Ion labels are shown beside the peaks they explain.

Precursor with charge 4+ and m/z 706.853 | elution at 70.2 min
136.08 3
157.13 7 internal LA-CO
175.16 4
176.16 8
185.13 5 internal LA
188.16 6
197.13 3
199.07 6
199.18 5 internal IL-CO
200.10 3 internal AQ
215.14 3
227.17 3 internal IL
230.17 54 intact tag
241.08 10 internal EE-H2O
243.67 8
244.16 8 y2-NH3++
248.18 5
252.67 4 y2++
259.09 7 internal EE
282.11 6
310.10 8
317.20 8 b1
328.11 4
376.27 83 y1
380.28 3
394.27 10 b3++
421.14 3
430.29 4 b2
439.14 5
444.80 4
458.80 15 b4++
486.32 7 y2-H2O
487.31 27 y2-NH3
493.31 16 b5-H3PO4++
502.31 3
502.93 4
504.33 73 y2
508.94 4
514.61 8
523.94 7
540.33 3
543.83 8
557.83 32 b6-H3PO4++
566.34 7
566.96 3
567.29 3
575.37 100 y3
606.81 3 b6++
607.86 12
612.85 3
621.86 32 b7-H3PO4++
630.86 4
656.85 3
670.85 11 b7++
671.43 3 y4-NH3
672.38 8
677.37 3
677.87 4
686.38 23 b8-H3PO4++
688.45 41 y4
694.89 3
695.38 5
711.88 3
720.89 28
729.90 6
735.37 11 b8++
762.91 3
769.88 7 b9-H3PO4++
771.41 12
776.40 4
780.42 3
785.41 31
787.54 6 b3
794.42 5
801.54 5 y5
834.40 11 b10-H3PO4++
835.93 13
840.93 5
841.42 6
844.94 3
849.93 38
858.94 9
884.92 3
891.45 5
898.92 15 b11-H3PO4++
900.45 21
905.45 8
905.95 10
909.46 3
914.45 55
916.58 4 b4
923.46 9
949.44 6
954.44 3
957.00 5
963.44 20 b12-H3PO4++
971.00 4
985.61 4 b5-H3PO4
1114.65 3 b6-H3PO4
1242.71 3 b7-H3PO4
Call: [TMT6plex]-SLK[TMT6plex]ES[Phospho]EQES[Phospho]EEEILAQK[TMT6plex]
Assignment confidence: high
Mods: a TMT 6/10/11-plex tag on the N-terminus, a TMT 6/10/11-plex tag on K3, phosphorylation on S5, phosphorylation on S9 and a TMT 6/10/11-plex tag on K17
Intensity explained: 59%
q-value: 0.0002
Protein match: HIRA-interacting protein 3 (HIRIP3, Q9BW71)
Protein positions: 219-235
Species: Homo sapiens
Order taken from the database: S5-E6, S9-E12

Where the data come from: organism=Homo sapiens. Sample conditions: material: biliary tract cancer cells; strain: KKU-213; time: 30 min; extract: Fe(III)-IMAC phosphopeptide enrichment. Protein cleavage by trypsin. Measured on Q Exactive.